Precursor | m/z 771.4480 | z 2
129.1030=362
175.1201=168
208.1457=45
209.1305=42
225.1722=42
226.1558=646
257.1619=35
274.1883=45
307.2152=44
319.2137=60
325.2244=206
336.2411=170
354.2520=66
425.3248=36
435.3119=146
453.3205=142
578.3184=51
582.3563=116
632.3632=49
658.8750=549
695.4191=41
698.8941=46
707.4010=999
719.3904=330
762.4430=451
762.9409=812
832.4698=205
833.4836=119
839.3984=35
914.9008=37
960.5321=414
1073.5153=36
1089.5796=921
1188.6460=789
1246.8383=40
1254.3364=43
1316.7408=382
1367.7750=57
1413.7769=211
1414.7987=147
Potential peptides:
  KPKVEQLSNMIVR - 99%
Precursor error: +3.6 ppm
Protein match: Transforming growth factor beta-1 proprotein (TGFB1, P01137)
Protein's organism: Homo sapiens
Precursor neutral mass: 1540.881 Da
Residues the ladder does not order: N9-M10
Peak annotations:
129.1030=362 "?"
175.1201=168 "y1"
208.1457=45 "b2-H2O"
209.1305=42 "b2-NH3"
225.1722=42 "?"
226.1558=646 "b2"
257.1619=35 "y2-NH3"
274.1883=45 "y2"
307.2152=44 "?"
319.2137=60 "?"
325.2244=206 "int. PKV"
336.2411=170 "b3-H2O"
354.2520=66 "b3"
425.3248=36 "a4"
435.3119=146 "b4-H2O"
453.3205=142 "b4"
578.3184=51 "b10^2+"
582.3563=116 "?"
632.3632=49 "y5"
658.8750=549 "y11^2+"
695.4191=41 "?"
698.8941=46 "y12-NH3^2+"
707.4010=999 "y12^2+"
719.3904=330 "y6"
762.4430=451 "prec-H2O^2+"
762.9409=812 "prec-NH3^2+"
832.4698=205 "y7"
833.4836=119 "?"
839.3984=35 "?"
914.9008=37 "?"
960.5321=414 "y8"
1073.5153=36 "?"
1089.5796=921 "y9"
1188.6460=789 "y10"
1246.8383=40 "?"
1254.3364=43 "?"
1316.7408=382 "y11"
1367.7750=57 "b12"
1413.7769=211 "?"
1414.7987=147 "?"

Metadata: Species sampled: Homo sapiens. Proteins were subjected to digestion with trypsin. The spectra were recorded with HCD fragmentation.